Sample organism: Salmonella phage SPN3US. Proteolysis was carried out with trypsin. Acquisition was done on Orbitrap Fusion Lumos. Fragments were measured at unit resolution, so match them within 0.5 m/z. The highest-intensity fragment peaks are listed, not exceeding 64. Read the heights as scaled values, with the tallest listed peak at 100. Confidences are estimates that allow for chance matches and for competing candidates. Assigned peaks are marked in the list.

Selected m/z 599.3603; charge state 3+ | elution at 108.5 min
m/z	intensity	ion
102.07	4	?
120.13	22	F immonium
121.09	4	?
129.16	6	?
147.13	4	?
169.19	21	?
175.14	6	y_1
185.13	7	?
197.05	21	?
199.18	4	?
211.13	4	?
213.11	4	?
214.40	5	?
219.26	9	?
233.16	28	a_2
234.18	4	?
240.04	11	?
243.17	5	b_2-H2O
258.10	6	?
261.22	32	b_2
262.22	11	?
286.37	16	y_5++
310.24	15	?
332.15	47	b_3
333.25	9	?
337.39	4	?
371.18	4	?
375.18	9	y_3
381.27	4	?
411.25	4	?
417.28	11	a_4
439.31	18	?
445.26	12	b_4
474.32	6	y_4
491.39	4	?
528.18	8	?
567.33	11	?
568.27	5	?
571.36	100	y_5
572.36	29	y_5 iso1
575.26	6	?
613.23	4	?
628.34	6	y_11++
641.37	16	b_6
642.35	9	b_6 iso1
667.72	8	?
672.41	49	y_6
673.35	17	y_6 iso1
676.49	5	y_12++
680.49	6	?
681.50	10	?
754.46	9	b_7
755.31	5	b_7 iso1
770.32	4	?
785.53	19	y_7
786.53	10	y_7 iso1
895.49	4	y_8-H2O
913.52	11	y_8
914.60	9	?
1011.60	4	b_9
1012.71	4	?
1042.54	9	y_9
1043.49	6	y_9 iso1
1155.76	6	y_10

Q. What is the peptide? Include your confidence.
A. IFALPVIEQLTPVLSR
ID confidence: firm, 99%

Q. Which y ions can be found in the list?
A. y1, y3, y4, y5, y6, y7, y8, y9, y10, y11 and y12.

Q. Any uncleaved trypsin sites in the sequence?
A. It has none.

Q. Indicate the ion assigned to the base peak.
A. The ion observed at m/z 571.36 is y_5. It represents the last 5 residues (PVLSR), charge 1+.

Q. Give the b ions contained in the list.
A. b2, b3, b4, b6, b7 and b9.